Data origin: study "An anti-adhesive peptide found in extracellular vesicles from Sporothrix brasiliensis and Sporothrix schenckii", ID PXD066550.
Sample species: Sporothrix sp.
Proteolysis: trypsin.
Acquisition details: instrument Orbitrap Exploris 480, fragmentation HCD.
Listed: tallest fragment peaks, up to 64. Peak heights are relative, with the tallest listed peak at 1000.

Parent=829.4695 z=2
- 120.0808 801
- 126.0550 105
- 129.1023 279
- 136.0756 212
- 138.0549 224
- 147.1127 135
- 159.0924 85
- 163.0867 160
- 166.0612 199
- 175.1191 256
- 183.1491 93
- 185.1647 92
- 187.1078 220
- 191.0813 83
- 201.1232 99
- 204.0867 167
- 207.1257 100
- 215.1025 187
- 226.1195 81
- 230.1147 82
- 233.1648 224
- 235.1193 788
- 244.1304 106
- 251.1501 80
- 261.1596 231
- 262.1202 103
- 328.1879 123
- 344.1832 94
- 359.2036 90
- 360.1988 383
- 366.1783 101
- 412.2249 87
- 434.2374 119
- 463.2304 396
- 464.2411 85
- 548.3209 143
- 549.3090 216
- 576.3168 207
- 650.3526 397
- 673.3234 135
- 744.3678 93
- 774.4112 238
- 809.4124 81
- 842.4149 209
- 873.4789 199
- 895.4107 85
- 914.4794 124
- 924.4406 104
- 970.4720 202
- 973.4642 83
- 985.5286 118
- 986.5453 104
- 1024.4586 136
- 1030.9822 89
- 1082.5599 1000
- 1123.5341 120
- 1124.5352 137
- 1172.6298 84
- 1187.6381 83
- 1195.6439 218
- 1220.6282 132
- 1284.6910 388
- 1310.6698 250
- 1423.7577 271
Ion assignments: 175.1191 y1 +R, 774.4112 y7, 873.4789 y8 +V, 1187.6381 y11 +SNL, 1284.6910 y12 +P, 261.1596 b2 +FL, 233.1648 a2, 120.0808 imm(F)
ID: FLLPSNLVAQADLTR (prob. 0.90)
Modified residues: none; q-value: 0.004; Measured neutral mass: 1656.924 Da; Cleavage: one end was not made by the enzyme